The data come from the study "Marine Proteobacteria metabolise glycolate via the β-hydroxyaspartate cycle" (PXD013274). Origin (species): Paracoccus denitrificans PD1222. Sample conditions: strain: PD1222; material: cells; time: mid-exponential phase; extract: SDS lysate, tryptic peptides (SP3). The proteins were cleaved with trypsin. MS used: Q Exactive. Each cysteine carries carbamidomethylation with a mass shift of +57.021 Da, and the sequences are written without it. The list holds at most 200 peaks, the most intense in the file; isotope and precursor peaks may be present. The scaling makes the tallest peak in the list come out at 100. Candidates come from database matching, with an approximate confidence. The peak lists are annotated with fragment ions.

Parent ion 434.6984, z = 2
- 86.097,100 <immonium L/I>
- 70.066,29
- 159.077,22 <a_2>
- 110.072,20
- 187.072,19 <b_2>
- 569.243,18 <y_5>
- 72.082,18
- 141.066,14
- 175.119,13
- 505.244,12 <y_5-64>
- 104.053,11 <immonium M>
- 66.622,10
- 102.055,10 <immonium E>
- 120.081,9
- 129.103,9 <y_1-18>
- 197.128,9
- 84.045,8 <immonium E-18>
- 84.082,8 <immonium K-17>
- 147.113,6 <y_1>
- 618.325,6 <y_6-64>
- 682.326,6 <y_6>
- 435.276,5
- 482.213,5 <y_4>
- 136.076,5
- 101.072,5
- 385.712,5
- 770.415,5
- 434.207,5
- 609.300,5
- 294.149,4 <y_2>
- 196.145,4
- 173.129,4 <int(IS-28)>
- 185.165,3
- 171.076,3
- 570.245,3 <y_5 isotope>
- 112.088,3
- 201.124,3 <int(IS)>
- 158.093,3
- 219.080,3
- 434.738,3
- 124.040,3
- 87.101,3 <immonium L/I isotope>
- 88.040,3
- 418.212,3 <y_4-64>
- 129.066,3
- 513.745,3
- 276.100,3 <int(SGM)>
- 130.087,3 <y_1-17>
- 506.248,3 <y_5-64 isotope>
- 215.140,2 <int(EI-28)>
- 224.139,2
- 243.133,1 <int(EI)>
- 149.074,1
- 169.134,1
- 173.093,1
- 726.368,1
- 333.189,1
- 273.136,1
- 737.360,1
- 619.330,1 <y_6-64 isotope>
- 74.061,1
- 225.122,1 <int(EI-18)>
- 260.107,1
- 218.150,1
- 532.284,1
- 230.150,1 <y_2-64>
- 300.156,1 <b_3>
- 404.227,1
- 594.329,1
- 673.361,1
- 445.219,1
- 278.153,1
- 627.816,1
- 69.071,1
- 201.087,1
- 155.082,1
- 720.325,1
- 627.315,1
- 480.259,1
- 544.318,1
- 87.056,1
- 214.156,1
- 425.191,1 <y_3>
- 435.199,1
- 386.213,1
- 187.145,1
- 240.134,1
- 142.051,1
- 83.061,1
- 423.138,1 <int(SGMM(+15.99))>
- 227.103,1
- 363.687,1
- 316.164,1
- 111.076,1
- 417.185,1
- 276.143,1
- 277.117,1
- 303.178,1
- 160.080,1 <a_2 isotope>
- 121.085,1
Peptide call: GEISGMM(+15.99)K 70%; or GEISGM(+15.99)MK 30%
Species: Paracoccus denitrificans